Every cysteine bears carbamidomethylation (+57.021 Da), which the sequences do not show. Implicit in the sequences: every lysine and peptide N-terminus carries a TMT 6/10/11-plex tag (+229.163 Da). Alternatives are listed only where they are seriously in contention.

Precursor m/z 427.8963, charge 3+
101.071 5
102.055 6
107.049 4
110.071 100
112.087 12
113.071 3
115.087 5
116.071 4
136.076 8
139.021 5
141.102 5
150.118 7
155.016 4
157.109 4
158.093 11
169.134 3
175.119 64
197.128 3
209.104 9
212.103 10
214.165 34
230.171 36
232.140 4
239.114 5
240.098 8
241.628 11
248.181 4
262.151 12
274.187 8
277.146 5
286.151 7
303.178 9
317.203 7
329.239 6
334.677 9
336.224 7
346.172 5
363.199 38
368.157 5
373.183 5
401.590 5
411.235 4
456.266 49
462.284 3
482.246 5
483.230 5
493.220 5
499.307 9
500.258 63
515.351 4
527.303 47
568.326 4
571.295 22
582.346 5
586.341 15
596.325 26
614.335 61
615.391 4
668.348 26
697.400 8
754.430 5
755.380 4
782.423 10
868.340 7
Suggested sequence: PEASPAHTSR (0.99)
Elemental formula: C51[13C]4H89N16[15N]O18; Calculated monoisotopic mass: 1280.6676 Da; Precursor mass error: -0.4 ppm; Cleavages seen: 8 of 9; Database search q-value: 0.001; Protein: Acyl-CoA dehydrogenase family member 10 (ACAD10, Q6JQN1); Location: 640-649; Organism: Homo sapiens; Precursor neutral mass: 1280.667 Da; Residues whose order the peaks leave open: P1-E2
What each peak is:
- 102.055: E immonium
- 110.071: H immonium
- 112.087: R-17 immonium
- 157.109: y(1)-18
- 158.093: y(1)-17
- 175.119: y(1)
- 209.104: internal AH
- 230.171: cleaved tag
- 239.114: internal HT
- 241.628: y(4)-18^2
- 262.151: y(2)
- 277.146: y(5)-18^2
- 286.151: y(5)^2
- 334.677: y(6)^2
- 346.172: y(3)-17
- 363.199: y(3)
- 456.266: b(2)
- 482.246: y(4)-18
- 483.230: y(4)-17
- 499.307: a(3)
- 500.258: y(4)
- 527.303: b(3)
- 571.295: y(5)
- 586.341: a(4)
- 596.325: b(4)-18
- 614.335: b(4)
- 668.348: y(6)
- 754.430: a(6)
- 755.380: y(7)
- 782.423: b(6)

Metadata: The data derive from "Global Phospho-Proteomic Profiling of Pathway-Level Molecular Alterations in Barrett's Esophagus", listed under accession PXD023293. The specimen is from Homo sapiens. Sample conditions: material: esophageal biopsy; multiplexed: Barrett's esophagus, paired adjacent normal and non-Barrett's control biopsies. Digestion: trypsin. Analysis was carried out on Q Exactive HF-X. Fragments with a clear isotope pattern were recalculated as singly charged ions.